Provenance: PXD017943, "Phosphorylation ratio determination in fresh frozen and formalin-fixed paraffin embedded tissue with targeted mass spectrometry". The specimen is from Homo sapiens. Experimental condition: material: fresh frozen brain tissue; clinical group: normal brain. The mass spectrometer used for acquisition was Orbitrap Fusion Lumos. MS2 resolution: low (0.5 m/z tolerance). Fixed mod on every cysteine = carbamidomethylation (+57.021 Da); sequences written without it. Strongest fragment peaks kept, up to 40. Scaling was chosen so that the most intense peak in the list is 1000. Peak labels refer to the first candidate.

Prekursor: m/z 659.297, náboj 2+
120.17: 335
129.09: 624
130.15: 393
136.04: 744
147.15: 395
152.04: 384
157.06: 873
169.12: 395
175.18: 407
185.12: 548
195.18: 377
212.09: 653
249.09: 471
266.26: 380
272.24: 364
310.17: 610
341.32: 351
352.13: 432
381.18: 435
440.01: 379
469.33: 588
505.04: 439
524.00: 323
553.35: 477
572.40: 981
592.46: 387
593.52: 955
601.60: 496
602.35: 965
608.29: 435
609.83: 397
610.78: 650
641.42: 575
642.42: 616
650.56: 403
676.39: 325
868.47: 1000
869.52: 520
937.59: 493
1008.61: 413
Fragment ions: 147.15 [y1], 310.17 [y2], 381.18 [y3], 608.29 [y5], 868.47 [y7], 602.35 [y10++], 212.09 [b2], 129.09 [y1-H2O], 352.13 [b4-H3PO4], 610.78 [precursor-H3PO4++], 650.56 [precursor-H2O++], 136.04 [immonium Y], 869.52 [y7 isotope]
Plausible peptides:
#1 NPAS(ph)PYNLAYK | very high, 99%
Modifications: phosphorylation on S4
Monoisotopic mass: 1316.5802 Da
Matched intensity: 37%
Backbone bonds with an ion: 7 of 10
Source protein: Renin receptor (ATP6AP2, O75787)
Protein positions: 288-298
Neutral mass: 1316.579 Da
Stretches of unproven order: A3-S4, P5-Y6, N7-L8